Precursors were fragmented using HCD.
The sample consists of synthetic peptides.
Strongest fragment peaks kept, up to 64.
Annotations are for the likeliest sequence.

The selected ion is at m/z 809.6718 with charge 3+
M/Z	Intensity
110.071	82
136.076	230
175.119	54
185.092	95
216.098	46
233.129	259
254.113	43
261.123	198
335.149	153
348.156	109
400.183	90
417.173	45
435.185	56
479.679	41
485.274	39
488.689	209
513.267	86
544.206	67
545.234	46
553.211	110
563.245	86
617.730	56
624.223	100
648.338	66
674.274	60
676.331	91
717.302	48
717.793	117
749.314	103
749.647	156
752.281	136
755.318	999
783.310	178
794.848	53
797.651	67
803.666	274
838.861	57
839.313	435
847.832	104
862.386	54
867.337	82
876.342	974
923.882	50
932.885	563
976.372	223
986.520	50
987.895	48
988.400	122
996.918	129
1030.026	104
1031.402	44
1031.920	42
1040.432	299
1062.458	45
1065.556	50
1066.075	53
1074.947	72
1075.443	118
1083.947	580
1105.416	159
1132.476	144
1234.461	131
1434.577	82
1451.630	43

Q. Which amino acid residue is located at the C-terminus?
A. Arginine (R)

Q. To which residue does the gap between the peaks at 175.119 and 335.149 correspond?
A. A residue mass of 160.031, that of cysteine (C) with carbamidomethylation, matches the observed gap of 160.030.

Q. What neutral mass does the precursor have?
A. 2425.994 Da, from (m/z − 1.00728) × 3.

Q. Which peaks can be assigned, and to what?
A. {"110.071": "H immonium", "136.076": "Y immonium", "175.119": "y1", "185.092": "PS internal", "216.098": "SQ internal", "233.129": "a2", "261.123": "b2", "335.149": "y2", "348.156": "b3", "400.183": "PSSQ internal", "417.173": "b4-H2O", "435.185": "b4", "488.689": "y7++", "513.267": "PSSQL internal", "544.206": "y8-H2O++", "545.234": "b5-H2O", "553.211": "y8++", "563.245": "b5", "617.730": "y9++", "624.223": "y4", "648.338": "a6", "674.274": "y10++", "676.331": "b6", "717.793": "y11++", "752.281": "y5", "755.318": "y19+++", "783.310": "y12++", "794.848": "b14++", "803.666": "p-H2O+++", "839.313": "y6", "847.832": "y13++", "862.386": "b8", "867.337": "y14-H2O++", "876.342": "y14++", "923.882": "y15-H2O++", "932.885": "y15++", "976.372": "y7", "988.400": "y16-NH3++", "996.918": "y16++", "1031.920": "y17-NH3++", "1040.432": "y17++", "1062.458": "b10-H2O", "1074.947": "y18-H2O++", "1075.443": "y18-H2O++ M+1", "1083.947": "y18++", "1105.416": "y8", "1132.476": "y19++", "1234.461": "y9", "1434.577": "y11", "1451.630": "b13"}

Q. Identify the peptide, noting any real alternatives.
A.
1. YPSSQLGEMSLEEHSQC[Carbamidomethyl]EC[Carbamidomethyl]R, firm, 99%